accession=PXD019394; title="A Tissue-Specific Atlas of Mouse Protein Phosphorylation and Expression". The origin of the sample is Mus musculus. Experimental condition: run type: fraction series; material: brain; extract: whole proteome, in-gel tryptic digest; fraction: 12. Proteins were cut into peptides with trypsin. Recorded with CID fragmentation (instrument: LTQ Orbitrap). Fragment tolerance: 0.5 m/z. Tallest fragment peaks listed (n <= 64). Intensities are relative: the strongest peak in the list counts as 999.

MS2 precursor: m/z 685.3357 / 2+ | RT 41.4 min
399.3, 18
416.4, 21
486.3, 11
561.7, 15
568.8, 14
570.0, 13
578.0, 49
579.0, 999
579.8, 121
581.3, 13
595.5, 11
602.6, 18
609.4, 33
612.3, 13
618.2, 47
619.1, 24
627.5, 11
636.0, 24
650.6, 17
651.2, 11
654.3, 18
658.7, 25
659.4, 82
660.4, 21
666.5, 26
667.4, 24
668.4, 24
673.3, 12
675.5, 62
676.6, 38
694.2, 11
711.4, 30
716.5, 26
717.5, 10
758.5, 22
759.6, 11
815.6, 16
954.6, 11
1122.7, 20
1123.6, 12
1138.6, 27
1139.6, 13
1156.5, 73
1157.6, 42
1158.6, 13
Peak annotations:
m/z 416.4: y4
m/z 579.0: y11(2+)
m/z 636.0: y12(2+)
m/z 659.4: y7
m/z 660.4: y7 13C
m/z 711.4: b6
m/z 758.5: y8
m/z 759.6: y8 13C
m/z 1156.5: y11
m/z 1157.6: y11 13C
Assignment: VNPD(cam)EVGGEALGR
How sure: doubtful
Not ruled out: VNPDE(cam)VGGEALGR - doubtful; VNPDEVGGE(cam)ALGR - doubtful
Positional isomers that this scan does not fully resolve.